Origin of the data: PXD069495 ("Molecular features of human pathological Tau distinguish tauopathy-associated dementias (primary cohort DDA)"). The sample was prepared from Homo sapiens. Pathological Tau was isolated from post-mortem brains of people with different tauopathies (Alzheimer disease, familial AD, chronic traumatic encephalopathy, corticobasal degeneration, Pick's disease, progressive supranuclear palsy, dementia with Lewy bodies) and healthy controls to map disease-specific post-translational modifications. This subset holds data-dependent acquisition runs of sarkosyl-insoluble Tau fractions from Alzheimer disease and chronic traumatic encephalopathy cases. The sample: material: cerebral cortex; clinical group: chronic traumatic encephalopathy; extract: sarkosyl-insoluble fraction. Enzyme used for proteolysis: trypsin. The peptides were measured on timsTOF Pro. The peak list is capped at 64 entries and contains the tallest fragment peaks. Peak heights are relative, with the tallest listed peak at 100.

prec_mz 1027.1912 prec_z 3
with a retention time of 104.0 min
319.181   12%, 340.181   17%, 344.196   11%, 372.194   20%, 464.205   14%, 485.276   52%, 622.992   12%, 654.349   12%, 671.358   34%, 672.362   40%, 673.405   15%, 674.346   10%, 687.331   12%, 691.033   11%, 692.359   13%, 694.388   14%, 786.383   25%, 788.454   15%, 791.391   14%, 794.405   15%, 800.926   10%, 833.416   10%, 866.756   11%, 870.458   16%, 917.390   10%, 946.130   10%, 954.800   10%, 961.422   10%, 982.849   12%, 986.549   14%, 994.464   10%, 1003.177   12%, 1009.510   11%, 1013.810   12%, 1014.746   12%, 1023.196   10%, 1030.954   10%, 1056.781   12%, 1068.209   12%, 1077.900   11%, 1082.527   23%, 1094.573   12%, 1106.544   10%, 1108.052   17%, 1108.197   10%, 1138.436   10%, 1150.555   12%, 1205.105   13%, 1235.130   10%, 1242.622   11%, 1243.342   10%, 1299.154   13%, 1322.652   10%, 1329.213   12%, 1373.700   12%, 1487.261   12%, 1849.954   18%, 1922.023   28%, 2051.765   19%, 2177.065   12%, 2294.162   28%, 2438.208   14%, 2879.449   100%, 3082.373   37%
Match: [Gln->pyro-Glu]-QIFLWDVNTLTALTASNNTVTTSSLSGNK
ID confidence: very likely
Molecular formula: C135H215N35O47; Bonds covered: 8 of 28; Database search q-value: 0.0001; Neutral mass: 3078.552 Da; Residues whose order the peaks leave open: Q1-F3, V7-L13, T14-S16, T19-T22, S23-K29
Assigned peaks:
  344.196 a3
  372.194 b3
  485.276 b4
  671.358 b5
  674.346 y7-H2O
  692.359 y7
  786.383 b6
  791.391 y16^2+
  1082.527 b9-H2O
  1094.573 y11
  1205.105 y24^2+
  1322.652 y13
  2294.162 y23